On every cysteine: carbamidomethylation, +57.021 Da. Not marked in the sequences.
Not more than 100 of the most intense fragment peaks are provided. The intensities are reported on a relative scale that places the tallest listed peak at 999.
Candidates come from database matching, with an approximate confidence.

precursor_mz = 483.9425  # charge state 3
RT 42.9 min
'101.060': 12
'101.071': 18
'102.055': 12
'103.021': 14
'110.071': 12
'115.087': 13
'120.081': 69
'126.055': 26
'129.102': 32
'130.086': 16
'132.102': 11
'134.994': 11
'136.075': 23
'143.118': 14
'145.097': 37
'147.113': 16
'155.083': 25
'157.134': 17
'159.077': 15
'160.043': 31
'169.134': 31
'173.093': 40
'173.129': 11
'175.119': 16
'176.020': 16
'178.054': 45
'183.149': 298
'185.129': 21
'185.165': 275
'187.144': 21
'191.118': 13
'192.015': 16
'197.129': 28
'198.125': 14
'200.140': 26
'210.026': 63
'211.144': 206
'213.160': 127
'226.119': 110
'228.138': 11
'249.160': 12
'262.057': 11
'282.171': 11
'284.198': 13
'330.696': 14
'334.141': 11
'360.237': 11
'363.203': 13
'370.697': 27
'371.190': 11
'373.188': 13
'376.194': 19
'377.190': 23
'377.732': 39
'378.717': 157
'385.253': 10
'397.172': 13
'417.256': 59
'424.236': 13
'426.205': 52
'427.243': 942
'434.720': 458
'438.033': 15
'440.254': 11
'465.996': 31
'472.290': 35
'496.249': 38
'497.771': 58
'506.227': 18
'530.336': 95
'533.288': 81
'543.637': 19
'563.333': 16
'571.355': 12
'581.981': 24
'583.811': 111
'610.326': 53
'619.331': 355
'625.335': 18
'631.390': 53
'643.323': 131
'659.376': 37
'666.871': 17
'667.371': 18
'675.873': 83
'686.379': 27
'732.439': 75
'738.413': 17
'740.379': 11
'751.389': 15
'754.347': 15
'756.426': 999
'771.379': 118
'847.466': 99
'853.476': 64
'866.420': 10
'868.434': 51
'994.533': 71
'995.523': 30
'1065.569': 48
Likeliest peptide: VLATAFDTTLGGRK, probability 0.99
Modifications: none; Chemical formula: C64H108N18O20; Calculated monoisotopic mass: 1448.7987 Da; Intensity explained: 28%; Source protein: Heat shock 70 kDa protein 4 (HSPA4, P34932); Observed mass: 1448.806 Da
Peak labels:
- imm F, 120.081
- y1-H2O, 129.102
- y1-NH3, 130.086
- y1, 147.113
- a2, 185.165
- b2, 213.160
- b3, 284.198
- internal AFD, 334.141
- y3, 360.237
- y4, 417.256
- y8(2+), 424.236
- y9(2+), 497.771
- y5, 530.336
- y10(2+), 533.288
- y11(2+), 583.811
- y12-H2O(2+), 610.326
- y12(2+), 619.331
- y6, 631.390
- y13-H2O(2+), 666.871
- y13-H2O(2+) isotope, 667.371
- y13(2+), 675.873
- y7, 732.439
- y8, 847.466
- y9, 994.533
- y10, 1065.569

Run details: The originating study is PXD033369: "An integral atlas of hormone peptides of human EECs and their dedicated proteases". The sample was taken from Homo sapiens. Proteolysis: trypsin. Instrument = Orbitrap Exploris 480.